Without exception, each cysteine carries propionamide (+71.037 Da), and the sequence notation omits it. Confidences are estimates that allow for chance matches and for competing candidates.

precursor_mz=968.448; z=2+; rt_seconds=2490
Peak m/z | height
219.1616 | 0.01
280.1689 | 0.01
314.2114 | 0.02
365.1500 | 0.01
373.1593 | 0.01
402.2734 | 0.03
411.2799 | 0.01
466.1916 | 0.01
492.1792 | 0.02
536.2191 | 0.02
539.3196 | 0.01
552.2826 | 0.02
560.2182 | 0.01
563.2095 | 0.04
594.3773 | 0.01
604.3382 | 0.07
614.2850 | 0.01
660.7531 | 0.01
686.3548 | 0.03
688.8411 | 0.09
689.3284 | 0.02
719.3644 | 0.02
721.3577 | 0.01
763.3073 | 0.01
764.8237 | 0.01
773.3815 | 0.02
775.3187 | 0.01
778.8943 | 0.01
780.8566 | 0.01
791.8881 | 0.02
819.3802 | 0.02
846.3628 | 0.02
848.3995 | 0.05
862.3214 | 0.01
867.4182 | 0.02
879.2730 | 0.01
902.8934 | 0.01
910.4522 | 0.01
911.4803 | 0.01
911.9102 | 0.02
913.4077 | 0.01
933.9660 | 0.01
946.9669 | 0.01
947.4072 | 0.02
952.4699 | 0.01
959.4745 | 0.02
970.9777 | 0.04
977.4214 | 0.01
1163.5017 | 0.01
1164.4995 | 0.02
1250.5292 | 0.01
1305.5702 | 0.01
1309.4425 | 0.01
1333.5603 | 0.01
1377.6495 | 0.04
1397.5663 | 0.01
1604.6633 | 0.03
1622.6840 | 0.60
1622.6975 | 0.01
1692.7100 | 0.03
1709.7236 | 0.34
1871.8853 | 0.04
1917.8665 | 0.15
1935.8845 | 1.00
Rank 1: LLSPQM(ox)SGEEEDSDLAAK (prob. 99%)
Bond coverage: 11 of 17; Protein match: Huntingtin (HTT, P42858); Protein positions: 1868-1885; Protein's organism: Homo sapiens
Peak assignments: 1935.8845 -> parent | 1622.6840 -> y15 | 1709.7236 -> y16 | 604.3382 -> y6 | 848.3995 -> y8 | 1604.6633 -> y15-H2O | 402.2734 -> y4 | 686.3548 -> b6 | 1692.7100 -> y16-NH3 | 773.3815 -> b7 | 314.2114 -> b3 | 911.9102 -> y17++ | 1164.4995 -> y11 M+1 | 719.3644 -> y7 | 846.3628 -> y16-H2O++ | 1163.5017 -> y11 | 1397.5663 -> y13 | 539.3196 -> b5 | 1250.5292 -> y12 | 902.8934 -> y17-H2O++ | 763.3073 -> y14++

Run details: Material from Homo sapiens was analysed. Sample details: material: cerebral cortex; clinical group: chronic traumatic encephalopathy; extract: sarkosyl-insoluble fraction. Proteolytic enzyme: trypsin. The data come from timsTOF Pro.